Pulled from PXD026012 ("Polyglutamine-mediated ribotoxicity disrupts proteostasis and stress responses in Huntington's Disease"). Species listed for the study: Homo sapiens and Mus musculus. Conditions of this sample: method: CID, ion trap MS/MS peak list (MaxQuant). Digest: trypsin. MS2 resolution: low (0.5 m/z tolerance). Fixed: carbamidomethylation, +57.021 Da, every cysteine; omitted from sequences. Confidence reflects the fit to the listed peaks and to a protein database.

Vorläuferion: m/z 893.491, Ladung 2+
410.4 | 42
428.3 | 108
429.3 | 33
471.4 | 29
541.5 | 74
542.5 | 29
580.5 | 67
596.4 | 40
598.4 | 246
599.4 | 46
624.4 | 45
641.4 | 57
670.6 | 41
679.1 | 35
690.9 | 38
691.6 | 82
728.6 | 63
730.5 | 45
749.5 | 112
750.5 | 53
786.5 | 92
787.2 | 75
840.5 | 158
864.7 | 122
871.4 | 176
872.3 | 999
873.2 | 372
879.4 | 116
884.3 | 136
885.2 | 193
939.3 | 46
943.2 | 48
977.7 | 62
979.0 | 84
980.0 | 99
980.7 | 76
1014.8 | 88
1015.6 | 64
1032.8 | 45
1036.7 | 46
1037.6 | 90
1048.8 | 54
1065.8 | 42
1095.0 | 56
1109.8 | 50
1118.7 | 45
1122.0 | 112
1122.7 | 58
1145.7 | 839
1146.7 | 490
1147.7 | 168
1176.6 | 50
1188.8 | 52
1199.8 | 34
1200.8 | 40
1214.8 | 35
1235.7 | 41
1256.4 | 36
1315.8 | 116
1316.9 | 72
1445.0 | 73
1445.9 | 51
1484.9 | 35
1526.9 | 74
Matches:
1) [Carbamyl]-GLKEGIPALDNFLDKL, 90%
Modified residues: carbamylation on the N-terminus | Formula: C81H132N20O25 | Theoretical neutral mass: 1784.9673 Da | Measured neutral mass: 1784.967 Da
Peak labels:
410.4 | 42 = ?
428.3 | 108 = ?
429.3 | 33 = ?
471.4 | 29 = ?
541.5 | 74 = ?
542.5 | 29 = ?
580.5 | 67 = ?
596.4 | 40 = ?
598.4 | 246 = ?
599.4 | 46 = ?
624.4 | 45 = b6-NH3
641.4 | 57 = b6
670.6 | 41 = ?
679.1 | 35 = ?
690.9 | 38 = ?
691.6 | 82 = ?
728.6 | 63 = ?
730.5 | 45 = ?
749.5 | 112 = y6
750.5 | 53 = y6+i
786.5 | 92 = ?
787.2 | 75 = ?
840.5 | 158 = ?
864.7 | 122 = y7
871.4 | 176 = ?
872.3 | 999 = ?
873.2 | 372 = ?
879.4 | 116 = ?
884.3 | 136 = precursor-H2O(2+)
885.2 | 193 = ?
939.3 | 46 = ?
943.2 | 48 = ?
977.7 | 62 = y8
979.0 | 84 = ?
980.0 | 99 = ?
980.7 | 76 = ?
1014.8 | 88 = ?
1015.6 | 64 = ?
1032.8 | 45 = ?
1036.7 | 46 = ?
1037.6 | 90 = b10
1048.8 | 54 = ?
1065.8 | 42 = ?
1095.0 | 56 = ?
1109.8 | 50 = ?
1118.7 | 45 = ?
1122.0 | 112 = ?
1122.7 | 58 = ?
1145.7 | 839 = y10
1146.7 | 490 = y10+i
1147.7 | 168 = ?
1176.6 | 50 = ?
1188.8 | 52 = ?
1199.8 | 34 = ?
1200.8 | 40 = ?
1214.8 | 35 = ?
1235.7 | 41 = ?
1256.4 | 36 = ?
1315.8 | 116 = y12
1316.9 | 72 = y12+i
1445.0 | 73 = ?
1445.9 | 51 = ?
1484.9 | 35 = ?
1526.9 | 74 = b14